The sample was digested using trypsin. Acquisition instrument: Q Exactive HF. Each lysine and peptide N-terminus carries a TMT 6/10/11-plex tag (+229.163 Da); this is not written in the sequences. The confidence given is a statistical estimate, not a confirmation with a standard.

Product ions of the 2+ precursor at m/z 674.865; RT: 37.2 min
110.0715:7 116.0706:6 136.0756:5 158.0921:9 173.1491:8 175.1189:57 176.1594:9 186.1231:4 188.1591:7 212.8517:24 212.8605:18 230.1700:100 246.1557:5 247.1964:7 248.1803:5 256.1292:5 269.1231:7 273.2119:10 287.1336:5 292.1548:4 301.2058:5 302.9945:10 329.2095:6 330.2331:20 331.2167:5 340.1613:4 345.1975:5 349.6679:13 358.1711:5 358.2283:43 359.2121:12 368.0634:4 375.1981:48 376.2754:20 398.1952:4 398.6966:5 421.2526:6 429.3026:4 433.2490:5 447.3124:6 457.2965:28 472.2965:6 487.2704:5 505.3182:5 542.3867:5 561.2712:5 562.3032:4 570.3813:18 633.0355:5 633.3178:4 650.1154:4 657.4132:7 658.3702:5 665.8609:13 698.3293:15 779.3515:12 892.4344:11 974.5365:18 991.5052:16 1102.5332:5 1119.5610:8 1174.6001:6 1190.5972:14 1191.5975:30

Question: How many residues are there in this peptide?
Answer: Length: 10 residues.

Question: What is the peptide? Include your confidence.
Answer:
  QVISTTDAER, probability 0.99

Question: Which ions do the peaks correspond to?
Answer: 175.1189 y1 | 375.1981 y3 | 779.3515 y7 | 892.4344 y8 | 991.5052 y9 | 358.2283 b1 | 457.2965 b2 | 570.3813 b3 | 657.4132 b4 | 974.5365 b7 | 158.0921 y1-NH3 | 287.1336 y2-NH3 | 358.1711 y3-NH3 | 330.2331 a1 | 429.3026 a2 | 542.3867 a3 | 665.8609 precursor-H2O(2+) | 230.1700 whole tag

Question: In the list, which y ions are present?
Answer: y1, y3, y7, y8 and y9.

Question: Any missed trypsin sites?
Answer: None present.

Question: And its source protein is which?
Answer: Phosphoacetylglucosamine mutase (PGM3, A0A9L0T763), residues 488 to 497 (other genes whose proteins hold it: 1).

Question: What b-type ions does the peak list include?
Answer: b1, b2, b3, b4 and b7.